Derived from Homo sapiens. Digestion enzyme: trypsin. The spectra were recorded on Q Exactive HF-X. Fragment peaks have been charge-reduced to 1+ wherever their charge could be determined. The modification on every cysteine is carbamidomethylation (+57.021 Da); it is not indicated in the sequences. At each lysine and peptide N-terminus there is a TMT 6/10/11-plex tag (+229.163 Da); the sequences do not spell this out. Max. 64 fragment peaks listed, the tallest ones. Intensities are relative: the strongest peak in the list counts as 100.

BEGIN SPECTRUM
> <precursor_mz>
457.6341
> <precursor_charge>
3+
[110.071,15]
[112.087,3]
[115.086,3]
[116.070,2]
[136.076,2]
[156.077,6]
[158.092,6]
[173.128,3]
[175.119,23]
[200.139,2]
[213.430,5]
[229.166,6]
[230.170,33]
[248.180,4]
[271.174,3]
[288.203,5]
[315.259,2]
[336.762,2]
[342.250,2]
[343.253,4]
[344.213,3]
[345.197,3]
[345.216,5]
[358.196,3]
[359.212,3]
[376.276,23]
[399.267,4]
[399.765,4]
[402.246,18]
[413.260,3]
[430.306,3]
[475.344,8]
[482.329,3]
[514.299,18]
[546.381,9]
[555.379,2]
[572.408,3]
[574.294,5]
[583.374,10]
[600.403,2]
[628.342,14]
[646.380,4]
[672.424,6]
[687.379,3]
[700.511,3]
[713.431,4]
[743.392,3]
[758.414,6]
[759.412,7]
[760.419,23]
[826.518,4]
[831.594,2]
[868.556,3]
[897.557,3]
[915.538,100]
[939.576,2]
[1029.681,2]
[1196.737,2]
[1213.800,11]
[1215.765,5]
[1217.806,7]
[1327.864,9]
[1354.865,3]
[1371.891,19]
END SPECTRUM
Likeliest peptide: RLTPQAVK
Confidence: 0.85
Theoretical neutral mass: 1369.8811 Da | Error: -0.5 ppm | Cleavages seen: 4 of 7 | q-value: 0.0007
Peak identities: 230.17 whole tag; 376.28 y1; 583.37 b3-17; 546.38 y3; 475.34 y2; 572.41 a3; 112.09 imm. R-17; 413.26 b5(2+); 482.33 b2-17; 600.40 b3